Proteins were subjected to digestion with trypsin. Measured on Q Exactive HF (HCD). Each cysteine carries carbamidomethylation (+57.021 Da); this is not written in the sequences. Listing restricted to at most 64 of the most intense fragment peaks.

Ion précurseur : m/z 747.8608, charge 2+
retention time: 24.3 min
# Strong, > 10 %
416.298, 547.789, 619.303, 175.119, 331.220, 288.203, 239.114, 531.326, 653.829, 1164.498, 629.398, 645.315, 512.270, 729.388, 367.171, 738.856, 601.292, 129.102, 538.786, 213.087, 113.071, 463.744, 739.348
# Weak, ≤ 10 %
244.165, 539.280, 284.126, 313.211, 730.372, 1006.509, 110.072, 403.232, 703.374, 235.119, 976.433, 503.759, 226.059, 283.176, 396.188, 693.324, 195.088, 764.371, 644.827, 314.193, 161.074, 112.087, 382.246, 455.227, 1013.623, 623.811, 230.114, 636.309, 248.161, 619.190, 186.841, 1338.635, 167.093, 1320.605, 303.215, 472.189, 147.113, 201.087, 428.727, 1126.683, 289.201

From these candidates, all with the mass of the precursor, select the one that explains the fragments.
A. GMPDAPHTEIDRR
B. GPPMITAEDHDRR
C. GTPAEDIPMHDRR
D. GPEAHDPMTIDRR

A

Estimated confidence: 0.99
Fragment ions:
175.119  y1 +R
331.220  y2 +R
463.744  y7^2
512.270  y8^2 +P
547.789  y9^2 +A
653.829  y11^2 +PD
472.189  b5
1164.498  b11
1320.605  b12 +R
313.211  y2-18
314.193  y2-17
455.227  y7-17^2
1006.509  y8-17
503.759  y8-17^2
538.786  y9-18^2
539.280  y9-17^2
644.827  y11-18^2
645.315  y11-17^2
161.074  a2
738.856  p-18^2
739.348  p-17^2
213.087  int. PD
235.119  int. PH
239.114  int. HT
284.126  int. PDA
693.324  int. PHTEID
110.072  H immonium
112.087  R-17 immonium